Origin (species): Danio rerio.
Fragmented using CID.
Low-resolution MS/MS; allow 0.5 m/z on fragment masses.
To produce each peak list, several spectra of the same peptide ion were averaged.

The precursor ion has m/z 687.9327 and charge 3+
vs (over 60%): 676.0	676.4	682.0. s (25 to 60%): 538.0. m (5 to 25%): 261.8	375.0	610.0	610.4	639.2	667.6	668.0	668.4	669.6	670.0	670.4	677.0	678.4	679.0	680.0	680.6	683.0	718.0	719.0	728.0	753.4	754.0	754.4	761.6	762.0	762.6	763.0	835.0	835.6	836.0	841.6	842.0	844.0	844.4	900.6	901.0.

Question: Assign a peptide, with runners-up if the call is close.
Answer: SYEC(cam)STDC(cam)ADM(ox)STYLSR
Estimated confidence: very high, 99%
Other possibilities: none

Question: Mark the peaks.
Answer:
- 538.0: b9^2+ or y4
- 610.4: y10^2+
- 639.2: y5
- 668.0: y11^2+
- 682.0: precursor-H2O^3+
- 762.0: y13^2+
- 763.0: b13^2+
- 842.0: y14^2+
- 844.4: b14^2+
- 901.0: b15^2+

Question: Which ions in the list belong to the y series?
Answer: y5, y10, y11, y13 and y14.

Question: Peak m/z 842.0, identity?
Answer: m/z 842.0 is labelled y14^2+, which refers to the last 14 residues (CSTDCADMSTYLSR), charge 2+.

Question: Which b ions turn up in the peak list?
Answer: b13, b14 and b15.